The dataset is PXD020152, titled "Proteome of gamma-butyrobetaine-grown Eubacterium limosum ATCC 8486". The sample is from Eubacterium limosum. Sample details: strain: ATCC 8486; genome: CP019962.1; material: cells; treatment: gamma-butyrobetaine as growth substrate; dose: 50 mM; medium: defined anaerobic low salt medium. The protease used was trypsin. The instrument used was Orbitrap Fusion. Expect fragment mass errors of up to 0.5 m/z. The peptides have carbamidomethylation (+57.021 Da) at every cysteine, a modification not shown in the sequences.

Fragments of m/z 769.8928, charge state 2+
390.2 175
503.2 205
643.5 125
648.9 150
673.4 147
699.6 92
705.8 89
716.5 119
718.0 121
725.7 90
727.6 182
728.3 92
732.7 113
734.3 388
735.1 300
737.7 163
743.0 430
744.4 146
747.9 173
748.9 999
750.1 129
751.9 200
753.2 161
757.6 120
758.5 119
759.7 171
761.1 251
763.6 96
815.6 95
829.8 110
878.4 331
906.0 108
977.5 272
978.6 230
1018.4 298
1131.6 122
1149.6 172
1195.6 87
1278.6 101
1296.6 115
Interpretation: ELTSMVDFLIENK
Assignment confidence: very high
Chemical formula: C68H111N15O23S
Calculated monoisotopic mass: 1537.7698 Da
Mass error: +0.8 ppm
Matched intensity: 30%
Cleavages seen: 7 of 12
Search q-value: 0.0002
Fragment ions: y3 390.2, y4 503.2, y11^2 648.9, precursor-H2O^2 761.1, y7 878.4, y8 977.5, b9-H2O 1018.4, b10-H2O 1131.6, b10 1149.6, y10 1195.6, b11 1278.6, y11 1296.6